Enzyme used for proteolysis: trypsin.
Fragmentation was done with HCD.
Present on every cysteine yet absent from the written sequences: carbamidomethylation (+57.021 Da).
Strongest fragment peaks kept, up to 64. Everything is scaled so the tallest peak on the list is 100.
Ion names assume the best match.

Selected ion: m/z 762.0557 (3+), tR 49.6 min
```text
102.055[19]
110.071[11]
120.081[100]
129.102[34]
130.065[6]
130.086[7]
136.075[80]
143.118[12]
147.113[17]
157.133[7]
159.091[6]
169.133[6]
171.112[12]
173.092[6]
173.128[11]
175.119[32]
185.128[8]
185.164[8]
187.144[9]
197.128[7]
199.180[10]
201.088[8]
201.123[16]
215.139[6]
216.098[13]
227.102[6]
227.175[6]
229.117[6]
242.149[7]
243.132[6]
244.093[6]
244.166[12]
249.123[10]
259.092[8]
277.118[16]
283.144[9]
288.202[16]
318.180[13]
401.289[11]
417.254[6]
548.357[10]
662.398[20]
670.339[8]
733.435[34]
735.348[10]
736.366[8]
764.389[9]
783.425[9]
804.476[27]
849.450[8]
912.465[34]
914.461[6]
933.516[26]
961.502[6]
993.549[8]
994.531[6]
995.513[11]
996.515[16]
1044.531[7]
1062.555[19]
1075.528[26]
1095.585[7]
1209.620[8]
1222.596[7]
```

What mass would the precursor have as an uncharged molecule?
2283.145 Da, where the mass equals 3 times (m/z − 1.00728).

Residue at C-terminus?
Arginine [R].

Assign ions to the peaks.
E immonium (102.055), F immonium (120.081), Y immonium (136.075), internal EA-CO (173.092), internal VT-CO (173.128), y1 (175.119), internal LL-CO (199.180), internal EA (201.088), internal VT (201.123), internal LE-CO (215.139), internal PE (227.102), internal LL (227.175), internal EV (229.117), internal LE (243.132), internal FE-CO (249.123), internal EE (259.092), internal FE (277.118), y2 (288.202), y3 (401.289), y4 (548.357), y5 (662.398), b6 (670.339), y6 (733.435), b7 (783.425), y7 (804.476), b8 (912.465), y8 (933.516), y9 (1062.555), b9 (1075.528), y10 (1209.620), b10 (1222.596)

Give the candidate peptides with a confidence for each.
KPEVTDLEYFEEAANFLLR
Reliability: 99%

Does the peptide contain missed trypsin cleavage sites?
The peptide contains none.

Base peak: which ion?
For m/z 120.081, the assignment is F immonium: the immonium ion of phenylalanine.

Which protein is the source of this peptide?
Bile acid-CoA:amino acid N-acyltransferase (BAAT, Q14032), residues 202 to 220.